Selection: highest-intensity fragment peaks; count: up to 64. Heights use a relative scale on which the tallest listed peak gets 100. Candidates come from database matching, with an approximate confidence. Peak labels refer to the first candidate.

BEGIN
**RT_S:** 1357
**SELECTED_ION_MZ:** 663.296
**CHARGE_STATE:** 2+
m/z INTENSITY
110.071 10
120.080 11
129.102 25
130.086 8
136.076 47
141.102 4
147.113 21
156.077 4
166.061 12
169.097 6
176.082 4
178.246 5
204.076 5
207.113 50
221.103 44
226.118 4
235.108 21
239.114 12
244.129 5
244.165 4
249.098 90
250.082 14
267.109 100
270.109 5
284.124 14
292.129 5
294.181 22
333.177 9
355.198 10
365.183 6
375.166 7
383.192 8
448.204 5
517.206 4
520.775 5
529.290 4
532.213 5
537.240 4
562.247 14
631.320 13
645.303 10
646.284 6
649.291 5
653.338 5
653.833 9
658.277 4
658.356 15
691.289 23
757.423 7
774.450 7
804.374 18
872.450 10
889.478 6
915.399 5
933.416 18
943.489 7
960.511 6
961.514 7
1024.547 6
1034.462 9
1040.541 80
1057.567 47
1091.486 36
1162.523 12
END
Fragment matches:
- 147.113: y1 +K
- 333.177: y3 +GE
- 448.204: y4 +D
- 562.247: y5 +N
- 691.289: y6 +E
- 804.374: y7 +I
- 933.416: y8 +E
- 1034.462: y9 +T
- 1091.486: y10 +G
- 1162.523: y11 +A
- 235.108: b2 +YA
- 292.129: b3 +G
- 129.102: y1-18
- 130.086: y1-17
- 915.399: y8-18
- 537.240: y10-18(2+)
- 375.166: b4-18
- 207.113: a2
- 136.076: Imm-Y
Plausible peptides: {"YAGTEIENDGEK": "confident"}
Calculated mass: 1324.5783 Da
Matched intensity: 34%
Bond coverage: 10 of 11
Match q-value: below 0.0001
Species: Prevotella intermedia
Observed mass: 1324.577 Da

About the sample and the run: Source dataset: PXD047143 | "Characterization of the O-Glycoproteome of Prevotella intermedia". Sample: Prevotella intermedia ATCC 25611 = DSM 20706. Experimental condition: strain: ATCC 25611. Proteolysis was carried out with trypsin. The experiment used Orbitrap Fusion Lumos as its mass spectrometer.